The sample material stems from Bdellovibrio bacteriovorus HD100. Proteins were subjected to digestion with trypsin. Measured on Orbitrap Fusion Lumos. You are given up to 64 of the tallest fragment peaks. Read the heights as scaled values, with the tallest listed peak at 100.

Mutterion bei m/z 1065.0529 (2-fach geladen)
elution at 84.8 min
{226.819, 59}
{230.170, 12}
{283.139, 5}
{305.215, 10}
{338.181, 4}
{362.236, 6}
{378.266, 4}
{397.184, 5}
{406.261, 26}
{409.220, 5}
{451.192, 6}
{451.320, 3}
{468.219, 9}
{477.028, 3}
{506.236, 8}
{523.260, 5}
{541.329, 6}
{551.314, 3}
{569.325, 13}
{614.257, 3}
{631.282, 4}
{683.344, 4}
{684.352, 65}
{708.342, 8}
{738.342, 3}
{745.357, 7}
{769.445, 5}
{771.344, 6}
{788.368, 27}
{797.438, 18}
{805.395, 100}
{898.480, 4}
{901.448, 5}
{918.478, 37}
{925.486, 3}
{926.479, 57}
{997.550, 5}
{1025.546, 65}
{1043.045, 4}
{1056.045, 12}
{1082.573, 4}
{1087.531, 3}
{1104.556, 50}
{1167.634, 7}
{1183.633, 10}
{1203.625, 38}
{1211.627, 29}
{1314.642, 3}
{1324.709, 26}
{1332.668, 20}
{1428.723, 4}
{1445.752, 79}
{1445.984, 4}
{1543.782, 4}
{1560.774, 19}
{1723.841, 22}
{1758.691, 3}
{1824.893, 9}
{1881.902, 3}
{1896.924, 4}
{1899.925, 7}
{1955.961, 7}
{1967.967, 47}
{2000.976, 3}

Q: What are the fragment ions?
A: {"internal-PGQ": 283.14, "cleaved tag": 305.22, "y2": 338.18, "a1": 378.27, "internal-PGQN": 397.18, "b1": 406.26, "y3": 409.22, "internal-PGQNA": 468.22, "y4-NH3": 506.24, "y4": 523.26, "a2": 541.33, "b2-H2O": 551.31, "b2": 569.33, "internal-PGQNAY": 631.28, "b3": 684.35, "y6": 708.34, "a4": 769.45, "y7-NH3": 788.37, "b4": 797.44, "y7": 805.40, "a5": 898.48, "y8-NH3": 901.45, "y8": 918.48, "b5": 926.48, "a6": 997.55, "b6": 1025.55, "prec-H2O 2+": 1056.05, "y9-NH3": 1087.53, "y9": 1104.56, "a7": 1183.63, "y10": 1203.63, "b7": 1211.63, "b8": 1324.71, "y11": 1332.67, "y12-NH3": 1428.72, "y12": 1445.75, "y13": 1560.77, "y14": 1723.84}

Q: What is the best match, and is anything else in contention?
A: (+304.21)-TYDLEVWLPGQNAYR
Confidence: firm, 99%